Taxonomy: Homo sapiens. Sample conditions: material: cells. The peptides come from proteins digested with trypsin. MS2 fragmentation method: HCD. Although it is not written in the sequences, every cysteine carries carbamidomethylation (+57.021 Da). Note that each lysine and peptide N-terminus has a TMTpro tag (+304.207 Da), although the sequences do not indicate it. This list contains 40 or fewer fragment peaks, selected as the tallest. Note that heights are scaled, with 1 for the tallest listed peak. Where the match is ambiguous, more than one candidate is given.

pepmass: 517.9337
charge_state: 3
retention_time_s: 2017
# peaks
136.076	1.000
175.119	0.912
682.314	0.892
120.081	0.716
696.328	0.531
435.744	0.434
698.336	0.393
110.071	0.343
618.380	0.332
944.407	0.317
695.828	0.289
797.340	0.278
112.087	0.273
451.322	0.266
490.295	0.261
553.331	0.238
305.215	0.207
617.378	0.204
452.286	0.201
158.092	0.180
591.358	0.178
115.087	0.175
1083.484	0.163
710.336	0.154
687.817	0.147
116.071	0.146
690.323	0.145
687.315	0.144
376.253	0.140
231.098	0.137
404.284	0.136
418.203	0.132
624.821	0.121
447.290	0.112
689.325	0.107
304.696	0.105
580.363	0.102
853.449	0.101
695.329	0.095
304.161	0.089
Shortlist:
1. FRFDYTNER (prob. 0.99)
Mods: only the fixed ones | Theoretical neutral mass: 1550.7802 Da | Explained intensity: 58% | Source protein: DNA-directed RNA polymerase II subunit RPB1 (POLR2A, P24928) | Position in protein: 920-928 | Species: Homo sapiens | Measured neutral mass: 1550.779 Da
Fragment matches: 175.12 y1; 304.16 y2; 418.20 y3; 682.31 y5; 797.34 y6; 944.41 y7; 452.29 b1; 304.70 b2 2+; 435.74 b4 2+; 624.82 b7 2+; 158.09 y1-NH3; 1083.48 y8-NH3; 591.36 b2-NH3; 853.45 b4-NH3; 112.09 R-NH3 immonium; 120.08 F immonium; 136.08 Y immonium; 305.22 intact tag